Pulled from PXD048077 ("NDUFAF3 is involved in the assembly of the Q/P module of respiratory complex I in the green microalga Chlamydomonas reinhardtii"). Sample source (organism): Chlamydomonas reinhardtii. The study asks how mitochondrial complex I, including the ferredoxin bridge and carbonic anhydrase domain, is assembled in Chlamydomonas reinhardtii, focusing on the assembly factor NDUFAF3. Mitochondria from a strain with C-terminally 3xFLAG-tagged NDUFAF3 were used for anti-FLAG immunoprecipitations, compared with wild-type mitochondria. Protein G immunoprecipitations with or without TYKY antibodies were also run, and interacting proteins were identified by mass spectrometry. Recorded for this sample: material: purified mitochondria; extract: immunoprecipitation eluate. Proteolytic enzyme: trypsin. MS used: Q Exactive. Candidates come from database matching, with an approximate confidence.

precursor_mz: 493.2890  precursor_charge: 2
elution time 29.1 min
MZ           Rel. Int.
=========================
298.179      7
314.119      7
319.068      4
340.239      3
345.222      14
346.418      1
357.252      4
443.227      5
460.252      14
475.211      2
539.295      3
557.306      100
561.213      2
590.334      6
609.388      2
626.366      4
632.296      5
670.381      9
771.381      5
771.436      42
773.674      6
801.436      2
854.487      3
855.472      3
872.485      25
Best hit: ITTLPN(deam)GLR, probability 99%
Mass error: +3.1 ppm; Explained intensity: 77%; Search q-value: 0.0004; Source protein: mitochondrial processing peptidase (CHLRE_12g523850v5, A8J5P7); Position in protein: 61-69; Species: Chlamydomonas reinhardtii; Neutral mass: 984.563 Da
Marked peaks: 557.306 -> y5, 771.436 -> y7, 872.485 -> y8, 460.252 -> y4, 345.222 -> y3, 670.381 -> y6, 298.179 -> b3-18, 443.227 -> y4-17